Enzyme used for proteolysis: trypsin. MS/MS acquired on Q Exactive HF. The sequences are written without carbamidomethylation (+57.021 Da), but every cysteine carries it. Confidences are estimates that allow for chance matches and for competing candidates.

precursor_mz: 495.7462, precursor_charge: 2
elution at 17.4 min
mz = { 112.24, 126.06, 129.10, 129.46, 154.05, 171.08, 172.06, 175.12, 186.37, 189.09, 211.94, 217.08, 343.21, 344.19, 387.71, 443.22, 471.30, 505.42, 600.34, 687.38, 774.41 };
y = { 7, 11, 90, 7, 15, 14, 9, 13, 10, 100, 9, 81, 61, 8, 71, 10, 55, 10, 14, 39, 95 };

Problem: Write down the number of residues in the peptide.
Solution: The peptide is 9 residues long.

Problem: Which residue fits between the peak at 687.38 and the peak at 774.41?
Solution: Observed 87.03, residue mass 87.03, matched to serine (S).

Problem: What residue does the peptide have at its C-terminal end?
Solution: Arginine (R)

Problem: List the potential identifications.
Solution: SESSEKPAR
Estimated confidence: 99%
Other possibilities: none in contention

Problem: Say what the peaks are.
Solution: 189.09 -> a2, 774.41 -> y7, 217.08 -> b2, 387.71 -> y7²⁺, 343.21 -> y3, 471.30 -> y4, 687.38 -> y6, 600.34 -> y5, 175.12 -> y1, 443.22 -> y8-H2O²⁺, 344.19 -> y6²⁺

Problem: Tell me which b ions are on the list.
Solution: b2.

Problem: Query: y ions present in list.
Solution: y1, y3, y4, y5, y6 and y7.